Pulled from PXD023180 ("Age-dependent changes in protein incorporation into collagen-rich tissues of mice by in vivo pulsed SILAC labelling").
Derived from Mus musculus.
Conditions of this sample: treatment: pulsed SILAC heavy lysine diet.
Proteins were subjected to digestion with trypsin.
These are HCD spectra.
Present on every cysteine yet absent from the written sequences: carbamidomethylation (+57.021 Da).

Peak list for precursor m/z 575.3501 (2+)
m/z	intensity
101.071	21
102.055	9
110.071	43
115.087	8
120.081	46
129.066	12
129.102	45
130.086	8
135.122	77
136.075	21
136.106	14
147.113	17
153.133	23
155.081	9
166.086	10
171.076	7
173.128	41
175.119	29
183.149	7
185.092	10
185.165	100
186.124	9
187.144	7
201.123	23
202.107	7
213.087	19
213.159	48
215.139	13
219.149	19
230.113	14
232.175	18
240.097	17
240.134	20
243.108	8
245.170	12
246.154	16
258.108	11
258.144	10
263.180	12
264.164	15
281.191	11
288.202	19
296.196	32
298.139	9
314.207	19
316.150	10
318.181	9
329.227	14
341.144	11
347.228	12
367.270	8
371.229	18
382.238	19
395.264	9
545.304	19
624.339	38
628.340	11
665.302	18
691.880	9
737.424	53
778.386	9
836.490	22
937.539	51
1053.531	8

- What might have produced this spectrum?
  VLTVINQTQK[+6.0201], firm, 99%

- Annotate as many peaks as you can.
    153.133 y1 +K[+6.0201]
  281.191 y2 +Q
  382.238 y3 +T
  624.339 y5 +NQ
  737.424 y6 +I
  836.490 y7 +V
  937.539 y8 +T
  213.159 b2 +VL
  314.207 b3 +T
  135.122 y1-H2O
  136.106 y1-NH3
  263.180 y2-H2O
  264.164 y2-NH3
  296.196 b3-H2O
  395.264 b4-H2O
  185.165 a2
  101.071 imm(Q)

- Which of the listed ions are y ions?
  y1, y2, y3, y5, y6, y7 and y8.

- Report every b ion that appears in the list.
  b2 and b3.

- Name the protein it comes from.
  Large ribosomal subunit protein uL29 (Rpl35, Q6ZWV7), residues 57 to 66.

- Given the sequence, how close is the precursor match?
  Compared with the calculated m/z (575.3503), the error amounts to -0.4 ppm.